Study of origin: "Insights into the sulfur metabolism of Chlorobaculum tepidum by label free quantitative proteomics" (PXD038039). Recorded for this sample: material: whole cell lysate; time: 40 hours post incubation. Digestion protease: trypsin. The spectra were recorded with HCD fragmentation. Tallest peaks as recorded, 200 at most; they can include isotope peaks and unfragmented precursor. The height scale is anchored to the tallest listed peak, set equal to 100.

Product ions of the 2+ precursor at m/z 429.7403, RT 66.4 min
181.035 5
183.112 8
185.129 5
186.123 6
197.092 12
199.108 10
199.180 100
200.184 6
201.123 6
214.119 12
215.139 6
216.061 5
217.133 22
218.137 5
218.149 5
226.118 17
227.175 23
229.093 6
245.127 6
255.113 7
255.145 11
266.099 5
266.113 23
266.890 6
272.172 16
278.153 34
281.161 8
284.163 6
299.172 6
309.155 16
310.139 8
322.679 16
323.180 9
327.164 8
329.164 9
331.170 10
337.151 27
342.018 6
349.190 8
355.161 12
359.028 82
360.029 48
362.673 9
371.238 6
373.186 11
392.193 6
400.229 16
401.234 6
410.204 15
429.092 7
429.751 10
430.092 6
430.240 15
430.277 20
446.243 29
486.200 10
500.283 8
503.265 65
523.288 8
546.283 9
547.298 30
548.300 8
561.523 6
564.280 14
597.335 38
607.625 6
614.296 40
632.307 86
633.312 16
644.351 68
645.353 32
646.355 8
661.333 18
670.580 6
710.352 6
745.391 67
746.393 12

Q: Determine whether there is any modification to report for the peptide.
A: None.

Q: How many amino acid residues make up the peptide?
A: Peptide length = 8 residues.

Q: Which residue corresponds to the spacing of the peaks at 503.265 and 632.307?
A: That is a gap of 129.042, so it matches glutamate (E) (residue mass 129.043).

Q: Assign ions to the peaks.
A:
y2 278.15
y3 349.19
y4 446.24
y5 503.27
y6 632.31
y7 745.39
b2 227.18
y6-18 614.30
a2 199.18
int(GPA) 226.12
int(EGPA) 355.16
a2 iso1 200.18
y6 iso1 633.31
y7 iso1 746.39

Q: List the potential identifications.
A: ILEGPAMK - secure

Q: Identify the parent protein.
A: Citrate lyase, subunit1 (CT1089, Q8KDG1), residues 4 to 11.